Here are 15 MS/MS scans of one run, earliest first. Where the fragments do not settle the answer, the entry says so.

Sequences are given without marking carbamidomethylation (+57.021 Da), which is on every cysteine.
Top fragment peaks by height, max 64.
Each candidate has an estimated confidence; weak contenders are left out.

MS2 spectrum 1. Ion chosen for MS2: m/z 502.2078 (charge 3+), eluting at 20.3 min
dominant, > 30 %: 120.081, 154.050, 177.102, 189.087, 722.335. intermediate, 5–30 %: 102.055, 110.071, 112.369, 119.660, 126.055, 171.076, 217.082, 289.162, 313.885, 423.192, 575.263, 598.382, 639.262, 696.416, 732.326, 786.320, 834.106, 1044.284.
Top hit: no confident match

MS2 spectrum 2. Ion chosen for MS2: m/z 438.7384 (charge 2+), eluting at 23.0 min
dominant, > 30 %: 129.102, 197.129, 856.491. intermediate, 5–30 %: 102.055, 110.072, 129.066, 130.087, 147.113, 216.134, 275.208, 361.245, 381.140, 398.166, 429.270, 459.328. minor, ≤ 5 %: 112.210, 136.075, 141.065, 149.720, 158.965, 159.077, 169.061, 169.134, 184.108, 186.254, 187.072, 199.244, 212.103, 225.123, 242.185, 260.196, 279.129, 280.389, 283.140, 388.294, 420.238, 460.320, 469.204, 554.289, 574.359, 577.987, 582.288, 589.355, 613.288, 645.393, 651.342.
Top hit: EGTEVTLK
ID confidence: 0.90
What each peak is: a1 102.055 | y1-H2O 129.102 | y1-NH3 130.087 | y1 147.113 | a2 159.077 | b2-H2O 169.061 | b2 187.072 | y2-H2O 242.185 | y2 260.196 | y3 361.245 | y4 460.320 | y5 589.355

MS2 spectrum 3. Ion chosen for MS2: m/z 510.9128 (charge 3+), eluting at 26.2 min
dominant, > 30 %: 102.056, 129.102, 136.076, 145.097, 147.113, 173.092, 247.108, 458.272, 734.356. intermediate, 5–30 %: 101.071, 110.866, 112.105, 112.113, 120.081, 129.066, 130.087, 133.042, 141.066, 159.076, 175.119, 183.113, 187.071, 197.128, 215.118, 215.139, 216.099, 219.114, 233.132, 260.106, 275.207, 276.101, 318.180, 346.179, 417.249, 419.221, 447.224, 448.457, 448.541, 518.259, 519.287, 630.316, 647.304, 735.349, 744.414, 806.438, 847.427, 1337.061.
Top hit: unassigned

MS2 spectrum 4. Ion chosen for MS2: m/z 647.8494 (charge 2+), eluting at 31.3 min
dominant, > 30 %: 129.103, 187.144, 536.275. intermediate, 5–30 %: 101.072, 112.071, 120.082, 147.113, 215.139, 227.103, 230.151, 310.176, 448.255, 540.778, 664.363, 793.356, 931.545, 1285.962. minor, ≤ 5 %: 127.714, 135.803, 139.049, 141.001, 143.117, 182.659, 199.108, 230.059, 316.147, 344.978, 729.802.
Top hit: TLSDLTKPEYK
ID confidence: 0.80
What each peak is: y1-H2O 129.103 | y1 147.113 | a2 187.144 | PE-CO internal 199.108 | b2 215.139 | PE internal 227.103 | TK internal 230.151 | y2 310.176 | y4 536.275 | y9^2 540.778 | y5 664.363

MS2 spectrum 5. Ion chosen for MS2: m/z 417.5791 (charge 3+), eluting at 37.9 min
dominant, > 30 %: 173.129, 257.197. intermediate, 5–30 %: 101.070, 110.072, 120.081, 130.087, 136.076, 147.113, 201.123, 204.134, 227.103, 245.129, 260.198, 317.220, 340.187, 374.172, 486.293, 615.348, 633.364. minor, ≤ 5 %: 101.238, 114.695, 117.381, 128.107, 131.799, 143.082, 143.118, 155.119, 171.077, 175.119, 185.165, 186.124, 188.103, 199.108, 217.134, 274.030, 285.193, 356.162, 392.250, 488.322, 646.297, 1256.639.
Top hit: not identified

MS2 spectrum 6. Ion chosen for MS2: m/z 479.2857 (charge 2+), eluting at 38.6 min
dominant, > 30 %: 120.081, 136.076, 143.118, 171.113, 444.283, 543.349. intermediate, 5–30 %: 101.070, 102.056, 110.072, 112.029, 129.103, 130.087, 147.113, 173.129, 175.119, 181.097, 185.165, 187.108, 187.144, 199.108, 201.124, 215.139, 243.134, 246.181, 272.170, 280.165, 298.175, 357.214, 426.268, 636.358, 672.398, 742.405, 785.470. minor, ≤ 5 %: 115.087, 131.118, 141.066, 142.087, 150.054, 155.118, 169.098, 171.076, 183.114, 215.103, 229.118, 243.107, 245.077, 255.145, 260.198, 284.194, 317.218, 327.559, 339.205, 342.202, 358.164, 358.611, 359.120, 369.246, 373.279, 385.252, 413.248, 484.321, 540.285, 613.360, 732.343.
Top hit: TPLTDGLIK
ID confidence: 0.65
What each peak is: y1-H2O 129.103 | y1-NH3 130.087 | y1 147.113 | a2 171.113 | b2-H2O 181.097 | b2 199.108 | y2 260.198 | a3 284.194 | y3 373.279 | b4 413.248

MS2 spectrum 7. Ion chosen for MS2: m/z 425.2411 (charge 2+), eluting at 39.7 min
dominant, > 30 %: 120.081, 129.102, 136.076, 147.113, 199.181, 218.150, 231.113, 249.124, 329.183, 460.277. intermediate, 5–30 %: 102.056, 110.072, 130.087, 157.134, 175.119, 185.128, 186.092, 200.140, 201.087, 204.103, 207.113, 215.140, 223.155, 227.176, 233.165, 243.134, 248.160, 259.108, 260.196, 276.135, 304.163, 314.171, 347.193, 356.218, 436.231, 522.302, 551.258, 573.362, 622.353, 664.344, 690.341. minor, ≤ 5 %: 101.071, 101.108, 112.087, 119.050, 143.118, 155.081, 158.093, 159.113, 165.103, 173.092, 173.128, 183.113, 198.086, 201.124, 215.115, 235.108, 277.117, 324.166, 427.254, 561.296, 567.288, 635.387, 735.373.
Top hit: EFLLEAK
ID confidence: 0.90
What each peak is: Imm-K 101.108 | a1 102.056 | Imm-F 120.081 | y1-H2O 129.102 | y1-NH3 130.087 | y1 147.113 | EA-CO internal 173.092 | LL-CO internal 199.181 | y2-H2O 200.140 | EA internal 201.087 | y2-NH3 201.124 | LE-CO internal 215.140 | y2 218.150 | LL internal 227.176 | LE internal 243.134 | a2 249.124 | b2-H2O 259.108 | b2 277.117 | LEA internal 314.171 | y3-H2O 329.183 | y3 347.193 | LLE internal 356.218 | LLEA internal 427.254 | y4 460.277 | y5 573.362

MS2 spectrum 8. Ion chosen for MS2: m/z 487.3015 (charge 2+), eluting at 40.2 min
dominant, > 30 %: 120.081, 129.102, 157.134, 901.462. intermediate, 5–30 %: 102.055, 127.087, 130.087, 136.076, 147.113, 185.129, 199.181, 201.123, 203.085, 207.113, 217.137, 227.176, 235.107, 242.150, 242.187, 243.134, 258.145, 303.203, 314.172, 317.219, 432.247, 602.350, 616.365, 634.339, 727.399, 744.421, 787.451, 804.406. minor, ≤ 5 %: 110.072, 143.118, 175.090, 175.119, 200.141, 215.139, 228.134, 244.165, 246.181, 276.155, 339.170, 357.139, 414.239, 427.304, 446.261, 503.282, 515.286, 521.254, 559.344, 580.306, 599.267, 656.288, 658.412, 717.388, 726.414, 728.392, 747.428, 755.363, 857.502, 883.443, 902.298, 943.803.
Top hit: ILILGTSEK
ID confidence: 0.75
Lower-ranked matches: ILLLGTSEK (0.10)
What each peak is (top candidate): Imm-E 102.055 | y1-H2O 129.102 | y1-NH3 130.087 | y1 147.113 | a2 199.181 | b2 227.176 | y2-H2O 258.145 | y2 276.155 | y5 521.254 | y6 634.339 | y7 747.428
Further peaks fit a co-eluting peptide: ALEVIEAVK (2+, m/z 486.29): b2 185.129 | y2 246.181 | b3 314.172 | y3 317.219 | y4 446.261 | y5 559.344 | y6 658.412 | y7 787.451

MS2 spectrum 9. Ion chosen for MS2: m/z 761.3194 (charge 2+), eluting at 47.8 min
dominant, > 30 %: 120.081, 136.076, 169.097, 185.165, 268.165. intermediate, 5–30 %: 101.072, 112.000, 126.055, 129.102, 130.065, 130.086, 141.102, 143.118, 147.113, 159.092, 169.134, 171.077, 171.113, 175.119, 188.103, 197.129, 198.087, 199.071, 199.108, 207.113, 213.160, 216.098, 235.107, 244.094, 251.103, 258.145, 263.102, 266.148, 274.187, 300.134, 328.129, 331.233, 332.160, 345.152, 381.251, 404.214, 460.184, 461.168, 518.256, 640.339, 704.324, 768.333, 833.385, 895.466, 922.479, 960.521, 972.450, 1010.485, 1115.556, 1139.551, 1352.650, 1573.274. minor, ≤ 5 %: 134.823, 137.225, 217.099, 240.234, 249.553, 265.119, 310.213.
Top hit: not identified

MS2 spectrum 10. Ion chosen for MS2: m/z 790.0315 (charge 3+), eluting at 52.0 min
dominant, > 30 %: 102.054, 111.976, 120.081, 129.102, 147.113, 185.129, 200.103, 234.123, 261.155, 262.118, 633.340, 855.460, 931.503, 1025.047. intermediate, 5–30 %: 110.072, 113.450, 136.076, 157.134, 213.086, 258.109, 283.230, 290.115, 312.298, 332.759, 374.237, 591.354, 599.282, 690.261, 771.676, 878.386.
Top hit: NFSPACTEMEGAAAAQVCVLNK
ID confidence: 0.90
What each peak is: Imm-E 102.054 | Imm-F 120.081 | y1-H2O 129.102 | y1 147.113 | AQ internal 200.103 | a2 234.123 | EGA internal 258.109 | y2 261.155 | b2 262.118 | y3 374.237 | y5 633.340 | PACTEM internal 690.261 | y8 931.503

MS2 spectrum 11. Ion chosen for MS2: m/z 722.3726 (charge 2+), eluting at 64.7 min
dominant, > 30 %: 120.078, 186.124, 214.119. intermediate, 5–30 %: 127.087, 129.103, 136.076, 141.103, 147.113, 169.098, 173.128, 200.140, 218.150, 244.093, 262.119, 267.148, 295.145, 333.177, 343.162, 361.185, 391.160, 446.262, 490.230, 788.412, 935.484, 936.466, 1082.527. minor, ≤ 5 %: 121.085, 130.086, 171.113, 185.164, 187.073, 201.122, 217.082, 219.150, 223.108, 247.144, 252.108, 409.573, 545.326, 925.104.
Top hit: no peptide assigned
Seems to contain ions of: NVFFFNEVLDAK (2+, m/z 721.87): y1 147.113 | b2 214.119 | y2 218.150 | y3 333.177 | b3 361.185 | y4 446.262 | y5 545.326 | y7 788.412 | y8 935.484

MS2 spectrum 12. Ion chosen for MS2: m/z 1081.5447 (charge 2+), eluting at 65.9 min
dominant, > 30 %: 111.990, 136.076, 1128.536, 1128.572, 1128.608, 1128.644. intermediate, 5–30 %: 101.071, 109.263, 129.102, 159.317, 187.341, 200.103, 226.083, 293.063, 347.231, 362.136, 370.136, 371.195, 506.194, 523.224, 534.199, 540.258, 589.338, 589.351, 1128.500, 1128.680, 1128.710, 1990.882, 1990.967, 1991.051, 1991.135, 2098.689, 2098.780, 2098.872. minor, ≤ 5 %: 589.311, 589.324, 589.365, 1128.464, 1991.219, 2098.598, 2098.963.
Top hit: ENSGYIQELPGWAQELSIK
ID confidence: 0.60
What each peak is: Imm-Q 101.071 | y1-H2O 129.102 | Imm-Y 136.076 | b2-H2O 226.083 | y3 347.231 | b4-H2O 370.136 | IQE internal 371.195 | PGWAQ internal 540.258 | y5 589.351 | y10 1128.608

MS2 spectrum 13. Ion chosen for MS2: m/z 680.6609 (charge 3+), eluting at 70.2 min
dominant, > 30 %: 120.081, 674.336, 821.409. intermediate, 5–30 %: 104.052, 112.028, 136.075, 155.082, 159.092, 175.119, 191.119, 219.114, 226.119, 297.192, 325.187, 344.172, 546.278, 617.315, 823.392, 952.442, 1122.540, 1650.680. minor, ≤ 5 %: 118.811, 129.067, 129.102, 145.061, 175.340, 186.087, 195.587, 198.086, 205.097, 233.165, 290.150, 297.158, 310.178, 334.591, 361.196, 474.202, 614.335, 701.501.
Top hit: no confident match

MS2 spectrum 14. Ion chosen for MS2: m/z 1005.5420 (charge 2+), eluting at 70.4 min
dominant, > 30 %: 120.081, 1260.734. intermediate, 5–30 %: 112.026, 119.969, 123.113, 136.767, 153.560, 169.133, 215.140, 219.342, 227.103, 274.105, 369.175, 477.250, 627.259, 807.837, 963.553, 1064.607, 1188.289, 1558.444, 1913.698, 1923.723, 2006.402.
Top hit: no peptide assigned

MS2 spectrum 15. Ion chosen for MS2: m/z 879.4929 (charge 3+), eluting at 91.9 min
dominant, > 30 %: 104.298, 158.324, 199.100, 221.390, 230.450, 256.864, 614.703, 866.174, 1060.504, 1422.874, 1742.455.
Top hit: not identified

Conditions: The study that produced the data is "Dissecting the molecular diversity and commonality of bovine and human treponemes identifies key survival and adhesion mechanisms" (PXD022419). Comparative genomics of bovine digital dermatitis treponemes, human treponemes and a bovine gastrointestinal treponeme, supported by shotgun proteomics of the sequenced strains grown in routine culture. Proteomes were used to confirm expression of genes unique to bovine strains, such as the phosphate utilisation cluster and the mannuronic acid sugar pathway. Sample conditions: organism: Treponema pedis; material: cell pellet. Protein digestion was performed with trypsin. Which instrument? Q Exactive.